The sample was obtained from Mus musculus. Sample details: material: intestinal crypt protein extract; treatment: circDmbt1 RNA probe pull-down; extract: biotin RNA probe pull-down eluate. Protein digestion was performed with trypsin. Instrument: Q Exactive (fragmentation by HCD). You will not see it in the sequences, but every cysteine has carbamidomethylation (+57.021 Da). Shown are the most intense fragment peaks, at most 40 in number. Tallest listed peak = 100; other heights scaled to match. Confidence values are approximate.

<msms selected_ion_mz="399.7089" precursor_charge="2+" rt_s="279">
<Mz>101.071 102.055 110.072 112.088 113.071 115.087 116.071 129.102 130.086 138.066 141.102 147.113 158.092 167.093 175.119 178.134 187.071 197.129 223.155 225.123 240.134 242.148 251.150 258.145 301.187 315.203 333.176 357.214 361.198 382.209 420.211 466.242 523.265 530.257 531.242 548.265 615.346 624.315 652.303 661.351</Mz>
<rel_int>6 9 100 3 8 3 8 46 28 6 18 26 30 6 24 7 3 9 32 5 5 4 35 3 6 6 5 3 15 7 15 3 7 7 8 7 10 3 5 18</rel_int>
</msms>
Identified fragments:
- imm Q, 101.071
- imm E, 102.055
- imm H, 110.072
- y1-H2O, 129.102
- y1-NH3, 130.086
- y1, 147.113
- internal-GE, 187.071
- a2, 223.155
- internal-LQ, 242.148
- b2, 251.150
- y2-H2O, 258.145
- y3, 333.176
- b3-H2O, 361.198
- y4, 420.211
- b4, 466.242
- b5, 523.265
- y5-H2O, 530.257
- y5-NH3, 531.242
- y5, 548.265
- b6, 652.303
- y6, 661.351
Peptide call: HLQSGEK
Confidence: confident
Alternative assignments: none
Mods: none
Calculated mass: 797.4032 Da
Precursor error: +0.1 ppm
Backbone bonds with an ion: 6 of 6
From protein: Cell cycle and apoptosis regulator protein 2 (Ccar2, Q8VDP4)
Measured neutral mass: 797.403 Da